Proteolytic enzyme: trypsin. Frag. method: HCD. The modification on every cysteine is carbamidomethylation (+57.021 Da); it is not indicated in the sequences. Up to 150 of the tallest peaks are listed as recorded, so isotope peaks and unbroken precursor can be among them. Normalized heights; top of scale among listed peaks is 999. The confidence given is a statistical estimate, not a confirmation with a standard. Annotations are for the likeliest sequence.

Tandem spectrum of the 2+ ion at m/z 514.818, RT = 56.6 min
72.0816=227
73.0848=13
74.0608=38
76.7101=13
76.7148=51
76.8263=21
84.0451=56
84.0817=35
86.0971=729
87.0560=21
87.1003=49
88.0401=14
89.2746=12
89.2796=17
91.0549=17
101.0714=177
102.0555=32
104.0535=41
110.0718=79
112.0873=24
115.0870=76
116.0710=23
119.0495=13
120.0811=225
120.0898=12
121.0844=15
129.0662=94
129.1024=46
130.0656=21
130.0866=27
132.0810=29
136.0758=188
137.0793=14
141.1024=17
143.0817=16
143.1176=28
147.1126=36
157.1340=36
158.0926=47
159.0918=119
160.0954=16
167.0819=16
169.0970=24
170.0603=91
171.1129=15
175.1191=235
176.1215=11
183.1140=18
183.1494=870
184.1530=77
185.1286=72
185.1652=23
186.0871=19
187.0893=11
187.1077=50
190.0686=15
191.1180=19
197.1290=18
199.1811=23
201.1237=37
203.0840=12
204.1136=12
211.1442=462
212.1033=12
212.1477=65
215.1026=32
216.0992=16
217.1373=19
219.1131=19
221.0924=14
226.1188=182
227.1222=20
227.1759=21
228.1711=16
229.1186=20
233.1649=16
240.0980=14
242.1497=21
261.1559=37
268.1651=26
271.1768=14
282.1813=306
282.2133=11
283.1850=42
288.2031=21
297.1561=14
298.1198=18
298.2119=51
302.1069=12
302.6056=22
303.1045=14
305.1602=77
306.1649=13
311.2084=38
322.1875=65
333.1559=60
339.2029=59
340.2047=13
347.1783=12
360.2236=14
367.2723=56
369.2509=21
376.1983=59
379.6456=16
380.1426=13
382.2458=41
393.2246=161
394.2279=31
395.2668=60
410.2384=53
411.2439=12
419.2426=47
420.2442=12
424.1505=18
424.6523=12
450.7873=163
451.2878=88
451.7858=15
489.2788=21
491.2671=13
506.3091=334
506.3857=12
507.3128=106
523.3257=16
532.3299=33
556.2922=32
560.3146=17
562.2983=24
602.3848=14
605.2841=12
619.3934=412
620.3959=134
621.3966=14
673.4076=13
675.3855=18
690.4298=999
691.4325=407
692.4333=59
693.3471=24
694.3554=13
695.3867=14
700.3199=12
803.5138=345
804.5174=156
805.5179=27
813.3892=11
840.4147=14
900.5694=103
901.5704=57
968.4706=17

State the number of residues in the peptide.
Length: 10 residues.

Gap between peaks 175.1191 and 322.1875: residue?
For a gap of 147.0684, the match is phenylalanine (F), with residue mass 147.0684.

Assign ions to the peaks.
immonium L/I	86.0971
immonium L/I iso1	87.1003
a2	101.0714
immonium R-NH3	112.0873
immonium F	120.0811
immonium F iso1	121.0844
b2	129.0662
internal-AP-CO	141.1024
internal-LA-CO	157.1340
y1-NH3	158.0926
internal-AP	169.0970
y1	175.1191
y1 iso1	176.1215
internal-PL-CO	183.1494
internal-PL-CO iso1	184.1530
internal-LA	185.1286
internal-AF-CO	191.1180
internal-II-CO	199.1811
internal-PL	211.1442
internal-PL iso1	212.1477
internal-AF	219.1131
b3	226.1188
b3 iso1	227.1222
internal-II	227.1759
internal-APL	282.1813
internal-APL iso1	283.1850
internal-LAI	298.2119
y2-NH3	305.1602
y2-NH3 iso1	306.1649
a4	311.2084
y2	322.1875
b4	339.2029
b4 iso1	340.2047
internal-AIIA	369.2509
y3-NH3	376.1983
a5	382.2458
y3	393.2246
y3 iso1	394.2279
internal-PLAI	395.2668
b5	410.2384
b5 iso1	411.2439
y8++	450.7873
y8++ iso1	451.2878
y8++ iso2	451.7858
y4-NH3	489.2788
y4	506.3091
y4 iso1	507.3128
b6	523.3257
y5	619.3934
y5 iso1	620.3959
y5 iso2	621.3966
y6-NH3	673.4076
y6	690.4298
y6 iso1	691.4325
y6 iso2	692.4333
y7	803.5138
y7 iso1	804.5174
y7 iso2	805.5179
y8	900.5694
y8 iso1	901.5704

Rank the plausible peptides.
{"GAPLAIIAFR": 0.99}
Probable co-eluting peptide: AAVTNSPLIIAMVNK, charge 3, m/z 514.63; its peaks: b2 143.0817, y1 147.1126, b3 242.1497, y2 261.1559, y3 360.2236, y4 491.2671, y5 562.2983, y6 675.3855